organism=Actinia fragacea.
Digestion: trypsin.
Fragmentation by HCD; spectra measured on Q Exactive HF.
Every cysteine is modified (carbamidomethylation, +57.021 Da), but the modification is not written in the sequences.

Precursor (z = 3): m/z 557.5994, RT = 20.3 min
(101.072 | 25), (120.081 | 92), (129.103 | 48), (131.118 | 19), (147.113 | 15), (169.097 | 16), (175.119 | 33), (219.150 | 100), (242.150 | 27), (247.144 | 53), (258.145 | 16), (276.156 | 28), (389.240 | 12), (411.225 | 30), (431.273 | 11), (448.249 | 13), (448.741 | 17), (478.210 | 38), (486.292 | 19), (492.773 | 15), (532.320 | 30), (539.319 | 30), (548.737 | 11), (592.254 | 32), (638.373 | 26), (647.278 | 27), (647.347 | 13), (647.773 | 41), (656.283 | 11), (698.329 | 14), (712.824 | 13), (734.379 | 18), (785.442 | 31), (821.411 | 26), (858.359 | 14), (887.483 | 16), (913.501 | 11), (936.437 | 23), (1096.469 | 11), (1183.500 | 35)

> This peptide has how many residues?
Residue count: 15.

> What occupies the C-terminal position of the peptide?
Arginine, written R.

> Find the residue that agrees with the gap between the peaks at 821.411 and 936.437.
Gap of 115.026 observed, consistent with residue mass 115.027 for aspartate (D).

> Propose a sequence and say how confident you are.
FVIQSCDSSDTGAKR
Estimated confidence: 99%
Could also be: none

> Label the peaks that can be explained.
101.072 = Imm-Q | 120.081 = Imm-F | 175.119 = y1 | 219.150 = a2 | 242.150 = IQ internal | 247.144 = b2 | 431.273 = y4 | 532.320 = y5 | 548.737 = y10++ | 592.254 = y11++ | 647.278 = y12-H2O++ | 647.347 = y6 | 647.773 = y12-NH3++ | 656.283 = y12++ | 712.824 = y13++ | 734.379 = y7 | 821.411 = y8 | 936.437 = y9 | 1096.469 = y10 | 1183.500 = y11

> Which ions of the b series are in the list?
b2.

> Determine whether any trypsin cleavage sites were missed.
1 found, after K14.

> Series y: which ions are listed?
y1, y4, y5, y6, y7, y8, y9, y10, y11, y12 and y13.

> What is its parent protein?
Uncharacterized protein LOC116306312 (LOC116306312, A0A6P8J3P4, Actinia tenebrosa), residues 676 to 690.